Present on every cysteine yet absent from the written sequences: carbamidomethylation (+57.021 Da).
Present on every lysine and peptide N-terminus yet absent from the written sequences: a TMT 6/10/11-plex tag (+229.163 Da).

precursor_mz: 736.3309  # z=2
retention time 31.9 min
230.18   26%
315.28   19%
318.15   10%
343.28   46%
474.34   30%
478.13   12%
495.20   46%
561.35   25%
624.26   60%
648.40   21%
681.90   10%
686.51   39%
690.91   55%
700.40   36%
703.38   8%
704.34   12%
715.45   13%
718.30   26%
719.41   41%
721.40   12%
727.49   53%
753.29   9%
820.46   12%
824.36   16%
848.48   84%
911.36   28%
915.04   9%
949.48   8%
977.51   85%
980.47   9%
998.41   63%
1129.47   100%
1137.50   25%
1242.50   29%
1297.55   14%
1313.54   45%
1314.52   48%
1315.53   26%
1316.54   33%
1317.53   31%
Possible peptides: {"LMSSAEECCR": "near certain, 99%"}
Formula: C54[13C]4H99N16[15N]O21S3
Calculated mass: 1470.6468 Da
Matched intensity: 64%
Bonds covered: 9 of 9
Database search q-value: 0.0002
Source protein: Integrator complex subunit 1 (INTS1, Q8N201)
Protein positions: 2091-2100
Species: Homo sapiens
Neutral mass: 1470.647 Da
Residues whose order the peaks leave open: none
Labelled peaks: y3 = 495.20, y4 = 624.26, y5 = 753.29, y6 = 824.36, y7 = 911.36, y8 = 998.41, y9 = 1129.47, b1 = 343.28, b2 = 474.34, b3 = 561.35, b4 = 648.40, b5 = 719.41, b6 = 848.48, b7 = 977.51, b8 = 1137.50, b9 = 1297.55, y2-17 = 318.15, y3-17 = 478.13, y8-18 = 980.47, a1 = 315.28, a6 = 820.46, a7 = 949.48, precursor-18^2 = 727.49

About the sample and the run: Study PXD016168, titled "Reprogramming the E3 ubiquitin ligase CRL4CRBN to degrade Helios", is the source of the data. Taxon: Homo sapiens. Conditions of this sample: run type: fraction series; strain: Jurkat; material: cells; health: T-cell acute lymphoblastic leukemia cell line; time: 4 hours; tmt channels: vehicle (DMSO) x3, ALV1 1 µM, ALV2 1 µM; fraction: 7. The digest was prepared with trypsin. Mass spectrometer: Orbitrap Fusion Lumos. Fragmentation method: CID. Low-resolution MS/MS; allow 0.5 m/z on fragment masses.